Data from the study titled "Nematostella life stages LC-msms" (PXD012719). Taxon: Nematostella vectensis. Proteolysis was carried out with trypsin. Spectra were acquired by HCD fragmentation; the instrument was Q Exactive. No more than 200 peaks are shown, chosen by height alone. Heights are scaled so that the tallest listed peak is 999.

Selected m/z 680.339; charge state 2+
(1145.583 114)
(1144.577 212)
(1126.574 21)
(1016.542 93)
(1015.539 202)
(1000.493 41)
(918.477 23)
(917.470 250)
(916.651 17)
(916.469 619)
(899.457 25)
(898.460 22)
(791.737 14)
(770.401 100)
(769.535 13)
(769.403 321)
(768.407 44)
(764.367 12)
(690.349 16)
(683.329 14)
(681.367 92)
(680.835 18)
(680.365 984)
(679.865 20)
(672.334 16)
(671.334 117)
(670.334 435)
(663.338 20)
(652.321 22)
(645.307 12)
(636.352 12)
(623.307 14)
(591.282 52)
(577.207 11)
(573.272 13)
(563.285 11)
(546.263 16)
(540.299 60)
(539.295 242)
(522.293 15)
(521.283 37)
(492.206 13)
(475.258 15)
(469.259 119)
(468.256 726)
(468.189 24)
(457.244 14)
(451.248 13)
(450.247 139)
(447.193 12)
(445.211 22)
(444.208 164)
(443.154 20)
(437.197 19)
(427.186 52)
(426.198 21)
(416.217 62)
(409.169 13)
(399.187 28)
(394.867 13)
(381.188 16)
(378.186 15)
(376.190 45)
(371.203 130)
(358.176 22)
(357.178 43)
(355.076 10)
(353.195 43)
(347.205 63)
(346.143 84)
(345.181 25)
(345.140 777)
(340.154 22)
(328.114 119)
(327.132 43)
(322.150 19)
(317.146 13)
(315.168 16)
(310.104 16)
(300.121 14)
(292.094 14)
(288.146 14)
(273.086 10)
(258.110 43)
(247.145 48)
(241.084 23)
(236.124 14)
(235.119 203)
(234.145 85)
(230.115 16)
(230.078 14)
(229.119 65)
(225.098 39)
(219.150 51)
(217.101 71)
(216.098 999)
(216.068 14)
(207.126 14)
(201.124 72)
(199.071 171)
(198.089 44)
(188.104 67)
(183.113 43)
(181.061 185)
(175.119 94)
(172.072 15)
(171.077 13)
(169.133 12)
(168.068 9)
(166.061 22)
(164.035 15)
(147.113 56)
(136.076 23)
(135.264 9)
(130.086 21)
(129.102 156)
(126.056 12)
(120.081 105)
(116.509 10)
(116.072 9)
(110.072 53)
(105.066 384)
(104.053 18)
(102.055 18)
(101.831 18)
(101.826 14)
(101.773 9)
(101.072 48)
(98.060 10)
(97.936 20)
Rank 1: SQEVFVMAPHSK
Match confidence: 99%
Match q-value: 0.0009
Order not shown by the fragments: S1-Q2
Peak identities:
101.072	imm. Q
102.055	imm. E
104.053	imm. M
110.072	imm. H
120.081	imm. F
129.102	y1-H2O
130.086	y1-NH3
147.113	y1
188.104	a2
198.089	b2-H2O
199.071	b2-NH3
201.124	internal EV-CO
207.126	internal PH-CO
216.098	b2
217.101	b2+i
219.150	internal VF-CO
225.098	internal HS
229.119	internal EV
230.115	internal QE-CO
234.145	y2
235.119	internal PH
236.124	internal PH+i
247.145	internal VF
258.110	internal QE
317.146	a3
322.150	internal PHS
327.132	b3-H2O
328.114	b3-NH3
345.140	b3
346.143	b3+i
353.195	y3-H2O
357.178	internal QEV
358.176	internal EVF-H2O
371.203	y3
376.190	internal EVF
378.186	internal FVM
426.198	b4-H2O
427.186	b4-NH3
437.197	internal MAPH
444.208	b4
445.211	b4+i
450.247	y4-H2O
451.248	y4-H2O+i
468.256	y4
469.259	y4+i
475.258	internal EVFV
521.283	y5-H2O
539.295	y5
540.299	y5+i
563.285	a5
573.272	b5-H2O
591.282	b5
652.321	y6-H2O
670.334	y6
671.334	y6+i
672.334	y6+2i
690.349	b6
769.403	y7
770.401	y7+i
898.460	y8-H2O
899.457	y8-H2O+i
916.469	y8
917.470	y8+i
918.477	y8+2i
1015.539	y9
1016.542	y9+i
1126.574	y10-H2O
1144.577	y10
1145.583	y10+i